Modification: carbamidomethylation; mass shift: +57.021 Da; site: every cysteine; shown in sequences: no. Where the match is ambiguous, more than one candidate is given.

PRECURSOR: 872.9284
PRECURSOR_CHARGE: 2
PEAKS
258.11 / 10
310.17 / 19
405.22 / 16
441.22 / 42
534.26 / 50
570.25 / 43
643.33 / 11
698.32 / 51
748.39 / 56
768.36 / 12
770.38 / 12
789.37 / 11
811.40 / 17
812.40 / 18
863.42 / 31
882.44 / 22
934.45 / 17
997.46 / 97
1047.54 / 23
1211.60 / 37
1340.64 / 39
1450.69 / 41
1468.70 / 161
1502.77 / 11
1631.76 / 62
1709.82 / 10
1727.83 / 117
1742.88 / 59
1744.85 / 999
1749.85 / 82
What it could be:
1. LYQEK[hydroxyisobutyryl]DALQEMYK | fairly high
Calculated monoisotopic mass: 1743.8389 Da | Intensity explained: 84% | Backbone bonds with an ion: 11 of 12 | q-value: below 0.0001
Peak labels:
310.17,y2
405.22,b3
441.22,y3
534.26,b4
570.25,y4
698.32,y5
748.39,b5
811.40,y6
863.42,b6
882.44,y7
934.45,b7
997.46,y8
1047.54,b8
1211.60,y9
1340.64,y10
1450.69,y11-H2O
1468.70,y11
1631.76,y12
1744.85,precursor

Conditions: The sample derives from Mus musculus. Recorded for this sample: material: kidney. The peptides result from digestion with trypsin. Acquisition instrument: timsTOF Pro. Fragment peaks have been charge-reduced to 1+ wherever their charge could be determined.